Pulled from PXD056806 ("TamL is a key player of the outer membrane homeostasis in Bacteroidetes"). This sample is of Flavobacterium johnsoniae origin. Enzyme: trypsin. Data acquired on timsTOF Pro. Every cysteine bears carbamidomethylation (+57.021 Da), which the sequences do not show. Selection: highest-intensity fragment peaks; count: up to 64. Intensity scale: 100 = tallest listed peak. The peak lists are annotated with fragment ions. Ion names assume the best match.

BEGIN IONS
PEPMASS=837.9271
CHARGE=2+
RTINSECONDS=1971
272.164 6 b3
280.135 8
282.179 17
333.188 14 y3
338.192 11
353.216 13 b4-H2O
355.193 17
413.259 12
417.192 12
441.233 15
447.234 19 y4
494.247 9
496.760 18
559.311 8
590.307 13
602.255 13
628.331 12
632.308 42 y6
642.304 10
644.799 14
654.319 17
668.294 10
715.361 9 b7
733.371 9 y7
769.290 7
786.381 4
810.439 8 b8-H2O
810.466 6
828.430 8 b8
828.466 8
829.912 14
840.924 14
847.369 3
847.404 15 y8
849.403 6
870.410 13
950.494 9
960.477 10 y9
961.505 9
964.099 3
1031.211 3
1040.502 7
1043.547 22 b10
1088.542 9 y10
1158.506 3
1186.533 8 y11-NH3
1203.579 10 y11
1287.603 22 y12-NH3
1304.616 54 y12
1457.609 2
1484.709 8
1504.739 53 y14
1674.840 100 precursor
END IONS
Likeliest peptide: AVTVTDQLNTNANGTR, very high
Modified residues: none
Precursor mass error: +3.8 ppm
Intensity explained: 56%
Bond coverage: 11 of 15
From protein: PKD domain-containing protein (SAMN05444388_101678, A0A1M5H2U2)
Protein's organism: Flavobacterium johnsoniae